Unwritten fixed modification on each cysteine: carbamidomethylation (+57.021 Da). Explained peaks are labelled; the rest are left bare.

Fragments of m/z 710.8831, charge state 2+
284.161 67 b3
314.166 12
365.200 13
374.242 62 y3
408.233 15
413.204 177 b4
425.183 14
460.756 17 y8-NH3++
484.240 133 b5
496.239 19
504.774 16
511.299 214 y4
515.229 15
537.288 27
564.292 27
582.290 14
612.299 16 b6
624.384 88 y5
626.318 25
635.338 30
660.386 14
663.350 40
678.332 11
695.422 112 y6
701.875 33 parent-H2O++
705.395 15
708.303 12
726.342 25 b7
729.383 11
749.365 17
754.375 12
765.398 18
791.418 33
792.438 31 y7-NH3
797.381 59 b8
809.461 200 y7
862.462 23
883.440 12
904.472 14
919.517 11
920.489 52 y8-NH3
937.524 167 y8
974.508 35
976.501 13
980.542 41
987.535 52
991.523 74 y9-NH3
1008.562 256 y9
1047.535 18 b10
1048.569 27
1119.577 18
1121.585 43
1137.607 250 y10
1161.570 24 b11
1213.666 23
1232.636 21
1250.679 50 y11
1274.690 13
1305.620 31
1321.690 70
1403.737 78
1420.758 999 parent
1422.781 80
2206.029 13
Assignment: (+27.99)-AALEAQNALHNIK - 90%
Modifications: formylation on the N-terminus | Elemental formula: C61H101N19O20 | Cleavages seen: 10 of 12 | Protein match: CUGBP Elav-like family member 2 (Celf2, Q9Z0H4) | Location: 95-107 | Organism: Mus musculus

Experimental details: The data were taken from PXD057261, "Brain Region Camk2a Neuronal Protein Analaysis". Organism(s): Mus musculus. Conditions of this sample: extract: BONCAT-labelled protein enrichment (DBCO beads). Proteins were digested with trypsin. Instrument | timsTOF Pro.